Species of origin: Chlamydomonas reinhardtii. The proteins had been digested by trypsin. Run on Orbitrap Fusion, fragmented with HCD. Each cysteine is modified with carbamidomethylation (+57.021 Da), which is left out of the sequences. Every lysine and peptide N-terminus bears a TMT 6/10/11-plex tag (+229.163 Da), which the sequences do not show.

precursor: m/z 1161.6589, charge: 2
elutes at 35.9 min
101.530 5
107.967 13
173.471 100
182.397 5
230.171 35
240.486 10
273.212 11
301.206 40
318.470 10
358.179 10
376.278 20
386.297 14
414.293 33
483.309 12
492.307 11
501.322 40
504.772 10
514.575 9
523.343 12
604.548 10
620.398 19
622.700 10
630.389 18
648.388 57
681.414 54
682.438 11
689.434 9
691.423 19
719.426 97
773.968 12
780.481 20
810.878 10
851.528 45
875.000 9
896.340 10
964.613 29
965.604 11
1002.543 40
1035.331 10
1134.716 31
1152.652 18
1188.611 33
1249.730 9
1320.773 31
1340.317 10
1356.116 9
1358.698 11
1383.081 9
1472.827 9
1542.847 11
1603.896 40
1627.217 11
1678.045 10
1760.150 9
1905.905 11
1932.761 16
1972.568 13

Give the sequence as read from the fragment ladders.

The precursor's neutral mass is 2321.303 Da, given m/z 1161.6589 and charge 2+.

y series, read from the C-terminus, beginning at water plus a proton (19.018):
y1 376.278: +357.260 = K(+229.16)
y2 523.343: +147.065 = F
y4 681.414: +158.071 = possibly A + S, or G + T
y5 780.481: +99.067 = V
y6 851.528: +71.047 = A
y7 964.613: +113.085 = L/I
y9 1134.716: +170.103 = possibly A + V, or G + L/I
y10 1249.730: +115.014 = D
y11 1320.773: +71.043 = A
y? 1603.896: +283.123 = possibly P + W
The whole peptide (MH+) lies 718.41 above the last y ion, matching unidentified residues

b-ion series, N-terminus onward, starting at 1.007 (a proton):
b1 301.206: +300.199 = A with the terminal +229.16
b2 414.293: +113.087 = L/I
b3 501.322: +87.029 = S
b4 648.388: +147.066 = F
b5 719.426: +71.038 = A
b? 1002.543: +283.117 = possibly P + W
b? 1188.611: +186.068 = possibly W, or A + D, or E + G
b? 1358.698: +170.087 = possibly A + V, or G + L/I

What the steps support is ALSFA<gap 283.117>AD<gap 170.087>LAV<gap 158.071>FK; they leave the rest open. Read L as L or I.

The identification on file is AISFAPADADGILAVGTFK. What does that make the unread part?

283.117 = PAD (calculated 283.117)
170.087 = GI (calculated 170.106)
158.071 = GT (calculated 158.069)
Its calculated mass is 2321.304 Da, and the precursor gives 2321.303.

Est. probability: 99%
Explained peaks:
230.171	intact tag
273.212	a1
301.206	b1
376.278	y1
386.297	a2
414.293	b2
483.309	b3-18
501.322	b3
523.343	y2
620.398	a4
630.389	b4-18
648.388	b4
681.414	y4
719.426	b5
780.481	y5
851.528	y6
964.613	y7
1002.543	b8
1134.716	y9
1152.652	prec-18^2
1188.611	b10
1249.730	y10
1320.773	y11
1358.698	b12
1542.847	b14
1603.896	y14